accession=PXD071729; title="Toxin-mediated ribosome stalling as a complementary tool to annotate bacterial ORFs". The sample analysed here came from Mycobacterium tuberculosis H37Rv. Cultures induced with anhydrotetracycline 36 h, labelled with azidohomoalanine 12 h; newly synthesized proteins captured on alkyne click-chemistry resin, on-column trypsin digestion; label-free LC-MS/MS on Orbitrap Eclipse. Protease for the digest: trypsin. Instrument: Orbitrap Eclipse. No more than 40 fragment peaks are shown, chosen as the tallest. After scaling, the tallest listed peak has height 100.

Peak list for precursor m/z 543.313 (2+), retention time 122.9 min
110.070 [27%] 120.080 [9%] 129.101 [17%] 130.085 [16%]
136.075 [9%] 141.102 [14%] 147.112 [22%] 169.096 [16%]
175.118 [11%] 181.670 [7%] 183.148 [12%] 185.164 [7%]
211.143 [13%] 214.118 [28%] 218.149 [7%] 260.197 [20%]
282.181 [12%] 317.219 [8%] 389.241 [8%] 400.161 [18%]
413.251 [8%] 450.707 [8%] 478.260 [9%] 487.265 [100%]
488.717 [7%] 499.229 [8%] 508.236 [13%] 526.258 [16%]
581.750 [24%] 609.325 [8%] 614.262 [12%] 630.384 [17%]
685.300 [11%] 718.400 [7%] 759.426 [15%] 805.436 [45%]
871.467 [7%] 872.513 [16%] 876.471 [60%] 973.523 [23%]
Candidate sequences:
* VNLEVDVVAK (99%)
Molecular formula: C48H84N12O16
Intensity explained: 21%
Protein match: Riboflavin synthase (ribE, P9WK35)
Taxon: Mycobacterium tuberculosis
Precursor neutral mass: 1084.611 Da
Order taken from the database: V1-N2, V5-V7
Labelled peaks:
110.070 [27%](unassigned) 120.080 [9%](unassigned) 129.101 [17%](y1-H2O) 130.085 [16%](y1-NH3)
136.075 [9%](unassigned) 141.102 [14%](unassigned) 147.112 [22%](y1) 169.096 [16%](unassigned)
175.118 [11%](unassigned) 181.670 [7%](unassigned) 183.148 [12%](unassigned) 185.164 [7%](unassigned)
211.143 [13%](unassigned) 214.118 [28%](b2) 218.149 [7%](y2) 260.197 [20%](unassigned)
282.181 [12%](unassigned) 317.219 [8%](y3) 389.241 [8%](unassigned) 400.161 [18%](unassigned)
413.251 [8%](unassigned) 450.707 [8%](unassigned) 478.260 [9%](unassigned) 487.265 [100%](unassigned)
488.717 [7%](unassigned) 499.229 [8%](unassigned) 508.236 [13%](unassigned) 526.258 [16%](unassigned)
581.750 [24%](unassigned) 609.325 [8%](unassigned) 614.262 [12%](unassigned) 630.384 [17%](y6)
685.300 [11%](unassigned) 718.400 [7%](unassigned) 759.426 [15%](y7) 805.436 [45%](unassigned)
871.467 [7%](unassigned) 872.513 [16%](y8) 876.471 [60%](unassigned) 973.523 [23%](unassigned)
Likely co-fragmented peptide: LPASTIDELK, charge 2, m/z 543.81; its peaks: b2 211.143, y2 260.197, b3 282.181, y3 389.241, y6 718.400, y7 805.436, y8 876.471, y9 973.523